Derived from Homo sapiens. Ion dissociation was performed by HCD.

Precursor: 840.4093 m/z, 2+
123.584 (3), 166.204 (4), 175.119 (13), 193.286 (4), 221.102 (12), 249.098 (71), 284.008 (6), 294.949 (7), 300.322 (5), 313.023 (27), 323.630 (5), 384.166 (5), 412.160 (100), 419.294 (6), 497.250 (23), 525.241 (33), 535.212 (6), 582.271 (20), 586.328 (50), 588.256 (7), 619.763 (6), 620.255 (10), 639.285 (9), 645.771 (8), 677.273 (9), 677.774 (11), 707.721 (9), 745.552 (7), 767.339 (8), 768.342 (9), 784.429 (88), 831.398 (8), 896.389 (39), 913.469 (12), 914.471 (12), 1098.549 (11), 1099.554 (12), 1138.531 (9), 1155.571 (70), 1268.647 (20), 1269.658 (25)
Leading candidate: [Gln->pyro-Glu]-QHYLGGQEPTPSNIR
Estimated probability: 99%
Molecular formula: C73H110N22O24; Precursor mass error: -1.4 ppm; Protein match: Large proline-rich protein BAG6 (BAG6, P46379); Organism: Homo sapiens; Neutral mass: 1678.804 Da
Peak annotations: 175.12: y(1)+, 586.33: y(5)+, 784.43: y(7)+, 913.47: y(8)+, 1098.55: y(10)+, 1155.57: y(11)+, 1268.65: y(12)+, 249.10: b(2)+, 412.16: b(3)+, 525.24: b(4)+, 582.27: b(5)+, 639.29: b(6)+, 767.34: b(7)+, 896.39: b(8)+, 221.10: a(2)+, 384.17: a(3)+, 497.25: a(4)+, 831.40: parent-H2O++, 914.47: y(8)+ iso1, 1099.55: y(10)+ iso1, 1269.66: y(12)+ iso1